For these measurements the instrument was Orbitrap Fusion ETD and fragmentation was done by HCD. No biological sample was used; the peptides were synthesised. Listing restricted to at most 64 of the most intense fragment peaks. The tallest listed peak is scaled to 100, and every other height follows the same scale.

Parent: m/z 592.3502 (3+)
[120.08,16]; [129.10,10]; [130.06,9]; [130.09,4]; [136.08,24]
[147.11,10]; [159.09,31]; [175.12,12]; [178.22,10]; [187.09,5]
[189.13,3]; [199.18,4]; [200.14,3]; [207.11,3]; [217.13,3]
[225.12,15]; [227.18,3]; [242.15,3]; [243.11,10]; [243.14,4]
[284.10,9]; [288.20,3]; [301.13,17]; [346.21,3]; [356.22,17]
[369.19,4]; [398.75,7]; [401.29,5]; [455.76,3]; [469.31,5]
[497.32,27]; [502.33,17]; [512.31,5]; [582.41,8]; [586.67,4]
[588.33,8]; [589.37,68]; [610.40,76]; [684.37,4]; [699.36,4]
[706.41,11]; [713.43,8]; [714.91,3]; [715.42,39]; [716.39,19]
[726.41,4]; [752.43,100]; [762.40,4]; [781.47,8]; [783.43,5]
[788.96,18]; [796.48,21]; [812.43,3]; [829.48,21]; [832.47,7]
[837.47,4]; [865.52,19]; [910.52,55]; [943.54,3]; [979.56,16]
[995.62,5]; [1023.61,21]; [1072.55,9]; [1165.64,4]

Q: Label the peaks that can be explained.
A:
- 175.12: y(1) +R
- 288.20: y(2) +I
- 401.29: y(3) +I
- 502.33: y(4) +T
- 589.37: y(5) +S
- 752.43: y(6) +Y
- 865.52: y(7) +I
- 979.56: y(8) +N
- 1165.64: y(9) +W
- 497.32: b(4)
- 610.40: b(5) +I
- 796.48: b(6) +W
- 398.75: b(6)²⁺
- 910.52: b(7) +N
- 455.76: b(7)²⁺
- 1023.61: b(8) +I
- 512.31: b(8)²⁺
- 582.41: a(5)
- 995.62: a(8)
- 586.67: precursor-NH3³⁺
- 199.18: internal-LI-CO
- 227.18: internal-LI
- 301.13: internal-WN
- 136.08: imm(Y)
- 159.09: imm(W)

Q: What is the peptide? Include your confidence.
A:
  RLNLIWNIYSTIIR - 0.99

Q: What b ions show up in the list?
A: b4, b5, b6, b7 and b8.

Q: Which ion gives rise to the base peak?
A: The annotation at m/z 752.43 is y(6), which stands for the last 6 residues (YSTIIR), charge 1+.

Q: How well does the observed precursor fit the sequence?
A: The m/z calculates to 592.3491, so the error is +1.9 ppm.